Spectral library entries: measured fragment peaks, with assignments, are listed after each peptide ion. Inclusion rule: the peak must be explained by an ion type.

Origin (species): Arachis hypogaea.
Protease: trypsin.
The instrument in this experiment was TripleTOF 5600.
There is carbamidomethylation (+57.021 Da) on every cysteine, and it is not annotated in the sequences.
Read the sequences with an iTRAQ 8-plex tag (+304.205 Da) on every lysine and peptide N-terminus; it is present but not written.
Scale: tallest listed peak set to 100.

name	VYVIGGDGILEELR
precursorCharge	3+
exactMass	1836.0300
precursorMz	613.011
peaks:
136.075 29 <imm Y> | 158.094 15 <y1-NH3> | 175.120 31 <y1> | 215.138 13 <internal LE-CO> | 230.076 9 <internal GGD> | 243.136 12 <internal LE> | 259.095 12 <internal EE> | 271.172 7 <y2-NH3> | 288.203 30 <y2> | 305.212 16 <intact tag> |
376.288 11 <a1> | 404.276 92 <b1> | 417.242 17 <y3> | 485.264 7 <internal ILEE> | 539.348 19 <a2> | 546.284 35 <y4> | 567.339 100 <b2> | 638.423 11 <a3> | 659.370 76 <y5> | 666.416 22 <b3> |
779.502 11 <b4> | 829.478 27 <y7> | 1001.530 9 <y9> | 1058.557 23 <y10> | 1065.594 8 <b8> | 1171.610 8 <y11>
//
Conf.: confident

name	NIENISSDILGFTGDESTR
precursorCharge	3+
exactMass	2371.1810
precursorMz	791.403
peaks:
305.213 24 <intact tag> | 346.177 12 <y3-NH3> | 402.195 16 <internal NISS> | 419.257 69 <b1> | 492.244 39 <y4> | 504.352 15 <a2> | 532.339 51 <b2> | 661.382 43 <b3> | 664.295 32 <y6> | 765.350 35 <y7> |
775.426 71 <b4> | 888.505 34 <b5> | 912.409 12 <y8> | 969.417 100 <y9> | 975.547 12 <b6> | 1082.508 22 <y10> | 1177.600 35 <b8>
//
Conf.: confident

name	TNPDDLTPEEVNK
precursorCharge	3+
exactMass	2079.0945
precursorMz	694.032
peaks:
328.114 43 <internal PDD> | 356.146 46 <internal PEE> | 406.258 16 <b1> | 451.314 24 <y1> | 455.215 7 <internal PEEV> | 492.301 7 <a2> | 502.296 8 <b2-H2O> | 503.283 7 <b2-NH3> | 520.301 100 <b2> | 664.437 16 <y3> |
732.383 6 <b4> | 775.461 7 <y4-H2O> | 793.469 13 <y4> | 847.414 56 <b5> | 922.525 7 <y5> | 932.499 7 <a6> | 960.495 21 <b6> | 1019.563 13 <y6> | 1043.523 15 <b7-H2O> | 1061.528 18 <b7> |
1120.627 6 <y7>
//
Conf.: confident